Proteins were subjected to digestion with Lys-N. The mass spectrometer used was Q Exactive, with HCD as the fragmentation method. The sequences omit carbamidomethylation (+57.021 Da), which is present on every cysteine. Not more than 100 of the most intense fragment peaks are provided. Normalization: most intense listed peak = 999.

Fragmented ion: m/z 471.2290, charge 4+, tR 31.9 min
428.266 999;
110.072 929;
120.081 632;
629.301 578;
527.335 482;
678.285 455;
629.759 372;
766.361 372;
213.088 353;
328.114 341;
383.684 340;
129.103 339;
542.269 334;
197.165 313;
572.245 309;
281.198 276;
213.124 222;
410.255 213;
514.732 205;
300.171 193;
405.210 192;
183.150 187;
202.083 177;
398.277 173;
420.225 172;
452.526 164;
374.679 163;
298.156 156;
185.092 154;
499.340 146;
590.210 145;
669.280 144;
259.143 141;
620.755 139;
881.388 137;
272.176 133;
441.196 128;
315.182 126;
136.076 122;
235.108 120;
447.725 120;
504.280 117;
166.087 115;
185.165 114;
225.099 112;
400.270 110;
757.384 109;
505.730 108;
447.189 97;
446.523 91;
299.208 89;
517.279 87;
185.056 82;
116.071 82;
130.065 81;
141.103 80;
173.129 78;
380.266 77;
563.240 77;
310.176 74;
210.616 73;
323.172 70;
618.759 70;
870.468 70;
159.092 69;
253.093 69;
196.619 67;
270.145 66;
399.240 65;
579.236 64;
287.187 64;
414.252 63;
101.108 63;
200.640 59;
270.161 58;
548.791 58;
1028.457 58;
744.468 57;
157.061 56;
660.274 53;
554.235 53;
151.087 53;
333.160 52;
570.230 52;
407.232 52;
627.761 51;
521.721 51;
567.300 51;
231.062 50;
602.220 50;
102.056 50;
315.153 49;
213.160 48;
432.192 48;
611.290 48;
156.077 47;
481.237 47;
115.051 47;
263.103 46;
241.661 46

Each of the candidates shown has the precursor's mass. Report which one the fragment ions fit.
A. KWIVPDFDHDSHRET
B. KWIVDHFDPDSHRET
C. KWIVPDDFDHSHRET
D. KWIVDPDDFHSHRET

The peptide is KWIVPDDFDHSHRET (C). b and y ions that find a matching peak: 13 for A, 9 for B, 17 for C and 14 for D.

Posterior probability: 99%
Explained peaks: 101.108 (a1) | 102.056 (y1-H2O) | 110.072 (imm(H)) | 120.081 (imm(F)) | 159.092 (imm(W)) | 185.092 (internal-PD-CO) | 185.165 (internal-IV-CO) | 213.088 (internal-PD) | 213.160 (internal-IV) | 225.099 (internal-HS) | 231.062 (internal-DD) | 235.108 (internal-DF-CO) | 253.093 (internal-DH) | 263.103 (internal-DF) | 272.176 (internal-WI-CO) | 287.187 (a2) | 298.156 (b2-NH3) | 300.171 (internal-WI) | 315.153 (y5++) | 315.182 (b2) | 328.114 (internal-PDD) | 374.679 (y6-H2O++) | 383.684 (y6++) | 399.240 (internal-WIV) | 400.270 (a3) | 405.210 (y3) | 410.255 (b3-H2O) | 428.266 (b3) | 432.192 (y7-H2O++) | 441.196 (y7++) | 452.526 (y11+++) | 499.340 (a4) | 505.730 (y8-H2O++) | 514.732 (y8++) | 527.335 (b4) | 542.269 (y4) | 563.240 (y9-H2O++) | 572.245 (y9++) | 590.210 (internal-PDDFD) | 611.290 (y5-H2O) | 620.755 (y10-H2O++) | 629.301 (y5) | 629.759 (y10++) | 669.280 (y11-H2O++) | 678.285 (y11++) | 766.361 (y6) | 881.388 (y7) | 1028.457 (y8)